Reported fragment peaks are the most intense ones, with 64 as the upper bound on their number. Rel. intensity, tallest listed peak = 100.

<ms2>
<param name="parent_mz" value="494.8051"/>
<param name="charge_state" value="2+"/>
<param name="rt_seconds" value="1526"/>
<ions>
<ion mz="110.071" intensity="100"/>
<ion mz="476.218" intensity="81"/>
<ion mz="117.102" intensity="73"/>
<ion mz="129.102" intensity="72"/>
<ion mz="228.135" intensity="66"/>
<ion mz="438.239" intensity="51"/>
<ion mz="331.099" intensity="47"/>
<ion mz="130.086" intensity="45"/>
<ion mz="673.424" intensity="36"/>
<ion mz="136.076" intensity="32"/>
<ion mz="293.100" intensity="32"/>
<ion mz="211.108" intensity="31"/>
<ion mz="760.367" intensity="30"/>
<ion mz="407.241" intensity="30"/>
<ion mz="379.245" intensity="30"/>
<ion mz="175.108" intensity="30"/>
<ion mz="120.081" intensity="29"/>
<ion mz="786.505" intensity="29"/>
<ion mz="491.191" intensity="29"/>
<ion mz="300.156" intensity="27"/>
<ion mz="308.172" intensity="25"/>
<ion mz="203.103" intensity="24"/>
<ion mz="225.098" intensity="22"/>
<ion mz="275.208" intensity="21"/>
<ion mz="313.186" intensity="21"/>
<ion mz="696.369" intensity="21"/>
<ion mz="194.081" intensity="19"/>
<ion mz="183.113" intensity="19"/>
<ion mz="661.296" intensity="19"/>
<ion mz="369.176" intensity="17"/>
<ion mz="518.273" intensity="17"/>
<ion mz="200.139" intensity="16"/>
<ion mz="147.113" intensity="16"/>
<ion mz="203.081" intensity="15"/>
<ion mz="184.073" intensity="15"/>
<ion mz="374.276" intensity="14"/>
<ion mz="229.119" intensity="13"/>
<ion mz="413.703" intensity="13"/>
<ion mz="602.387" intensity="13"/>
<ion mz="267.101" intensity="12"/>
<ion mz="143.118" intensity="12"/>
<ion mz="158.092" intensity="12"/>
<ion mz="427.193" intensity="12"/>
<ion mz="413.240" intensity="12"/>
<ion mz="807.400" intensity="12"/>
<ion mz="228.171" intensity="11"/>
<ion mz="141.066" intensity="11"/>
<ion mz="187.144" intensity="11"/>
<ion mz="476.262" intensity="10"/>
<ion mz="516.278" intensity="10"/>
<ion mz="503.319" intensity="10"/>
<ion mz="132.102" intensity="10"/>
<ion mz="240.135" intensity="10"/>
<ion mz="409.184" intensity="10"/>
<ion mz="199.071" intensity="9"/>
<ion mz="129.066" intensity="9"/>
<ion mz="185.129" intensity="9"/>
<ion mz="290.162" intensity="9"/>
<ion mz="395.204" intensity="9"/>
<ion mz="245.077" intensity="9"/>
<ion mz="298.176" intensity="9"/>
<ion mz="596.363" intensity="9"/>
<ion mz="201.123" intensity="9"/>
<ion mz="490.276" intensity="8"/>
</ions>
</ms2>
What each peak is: y1 +K at 147.113; y2 +K at 275.208; y3 +V at 374.276; y4 +E at 503.319; y5 +V at 602.387; y6 +A at 673.424; y7 +I at 786.505; b2 +TT at 203.103; y1-H2O at 129.102; y1-NH3 at 130.086; b3-H2O at 298.176; b8-NH3^2 at 413.240; a2 at 175.108
Match: TTIAVEVKK
Chance of being right: 99%
Calculated mass: 987.5964 Da | Mass error: -0.8 ppm | Matched intensity: 22% | From protein: Vigilin (HDLBP, Q00341) | Taxon: Homo sapiens

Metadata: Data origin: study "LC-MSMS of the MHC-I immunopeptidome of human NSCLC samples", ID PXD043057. The origin of the sample is Homo sapiens. Recorded for this sample: material: lung tumor tissue; clinical group: non-small cell lung carcinoma; extract: MHC class I immunoprecipitation (W6/32), eluted peptides. There was no protease digestion in this experiment. Measured on orbitrap.